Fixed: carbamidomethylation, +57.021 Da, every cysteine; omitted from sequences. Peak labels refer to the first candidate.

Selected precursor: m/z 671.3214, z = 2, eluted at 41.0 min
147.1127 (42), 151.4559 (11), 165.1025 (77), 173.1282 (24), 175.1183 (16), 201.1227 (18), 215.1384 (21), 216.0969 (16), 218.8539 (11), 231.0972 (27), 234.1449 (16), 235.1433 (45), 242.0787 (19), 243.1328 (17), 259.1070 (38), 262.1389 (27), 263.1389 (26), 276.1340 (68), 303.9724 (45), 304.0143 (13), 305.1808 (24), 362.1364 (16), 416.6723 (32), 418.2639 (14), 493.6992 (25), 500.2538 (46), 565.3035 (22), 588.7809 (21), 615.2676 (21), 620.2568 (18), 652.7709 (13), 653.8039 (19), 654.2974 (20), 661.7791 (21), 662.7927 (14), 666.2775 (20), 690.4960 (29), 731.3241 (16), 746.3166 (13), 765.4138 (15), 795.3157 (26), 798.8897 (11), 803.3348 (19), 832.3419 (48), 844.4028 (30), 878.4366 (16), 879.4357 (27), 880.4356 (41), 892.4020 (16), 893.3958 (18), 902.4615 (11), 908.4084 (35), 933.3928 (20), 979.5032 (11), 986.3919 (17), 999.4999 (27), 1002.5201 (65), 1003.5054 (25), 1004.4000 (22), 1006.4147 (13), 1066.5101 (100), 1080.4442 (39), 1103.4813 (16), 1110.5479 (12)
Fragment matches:
- 147.1127: y1 +K
- 234.1449: y2 +S
- 305.1808: y3 +A
- 418.2639: y4 +I
- 565.3035: y5 +M(+15.99)
- 765.4138: y7 +TV
- 880.4356: y8 +D
- 1066.5101: y10 +GE
- 276.1340: b2 +FQ
- 588.7809: y11-H2O 2+
- 259.1070: b2-NH3
Sequence: FQGEDTVM(+15.99)IASK [99%]
Mods: oxidation on M8
Elemental formula: C57H92N14O21S
Theoretical neutral mass: 1340.6282 Da
Error: +0.0 ppm
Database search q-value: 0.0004
Organism: Bos taurus
Precursor neutral mass: 1340.628 Da
Order taken from the database: F1-Q2, G3-E4, T6-V7

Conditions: Species: Bos taurus. Recorded for this sample: material: hypothalamic arcuate nucleus. Protease: trypsin. Instrument = Q Exactive HF; fragmentation = HCD.